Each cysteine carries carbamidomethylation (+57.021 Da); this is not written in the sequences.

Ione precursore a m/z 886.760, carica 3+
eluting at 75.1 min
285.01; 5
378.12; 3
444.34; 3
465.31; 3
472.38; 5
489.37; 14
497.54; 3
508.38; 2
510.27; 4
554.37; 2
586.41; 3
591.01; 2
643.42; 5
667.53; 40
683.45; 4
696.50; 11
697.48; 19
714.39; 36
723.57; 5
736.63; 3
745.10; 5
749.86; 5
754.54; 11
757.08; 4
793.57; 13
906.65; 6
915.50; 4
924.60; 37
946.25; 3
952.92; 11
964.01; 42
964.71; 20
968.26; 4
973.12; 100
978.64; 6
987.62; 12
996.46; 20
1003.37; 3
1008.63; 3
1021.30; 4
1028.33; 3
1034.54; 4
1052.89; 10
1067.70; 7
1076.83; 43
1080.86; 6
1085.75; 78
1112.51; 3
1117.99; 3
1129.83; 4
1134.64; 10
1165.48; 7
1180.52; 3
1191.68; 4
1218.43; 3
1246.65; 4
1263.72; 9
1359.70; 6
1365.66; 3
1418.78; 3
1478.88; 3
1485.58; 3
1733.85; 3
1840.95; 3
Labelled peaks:
| m/z | ion |
|---|---|
| 497.54 | y5 |
| 554.37 | y6 +G |
| 667.53 | y7 +P[+15.9949] |
| 754.54 | y8 +S |
| 924.60 | y10 +IG |
| 591.01 | y13²⁺ +QGA |
| 683.45 | y15²⁺ +GQ |
| 973.12 | y22²⁺ |
| 1008.63 | y23²⁺ +A |
| 1085.75 | y25²⁺ +PG |
| 489.37 | b5 |
| 586.41 | b6 +P |
| 643.42 | b7 +G |
| 714.39 | b8 +A |
| 1478.88 | b17 |
| 952.92 | b22²⁺ |
| 996.46 | b23²⁺ +S |
| 793.57 | y9-H2O |
| 906.65 | y10-H2O |
| 978.64 | y11-NH3 |
| 964.01 | y22-H2O²⁺ |
| 1028.33 | y24-H2O²⁺ |
| 1076.83 | y25-H2O²⁺ |
| 472.38 | b5-NH3 |
| 696.50 | b8-H2O |
| 697.48 | b8-NH3 |
| 987.62 | b23-H2O²⁺ |
| 1052.89 | b24²⁺ or y12 |
First choice: GFP[+15.9949]GNPGAP[+15.9949]GSPGPAGQQGAIGSP[+15.9949]GPAGPR
Reliability: long shot, 20%
Alternative assignments: GFP[+15.9949]GNPGAPGSP[+15.9949]GPAGQQGAIGSP[+15.9949]GPAGPR, long shot, 20%; another sequence or form, toss-up, 60%
The peaks do not settle the modification site.
Precursor neutral mass: 2657.258 Da

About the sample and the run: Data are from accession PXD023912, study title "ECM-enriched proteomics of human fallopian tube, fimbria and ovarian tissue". The origin of the sample is Homo sapiens. Conditions of this sample: material: fallopian tube (proximal); clinical group: healthy; extract: ECM-enriched fraction. Proteolytic enzyme: trypsin. Spectra were acquired on Q Exactive. The fragment scans are low resolution (about ±0.5 m/z).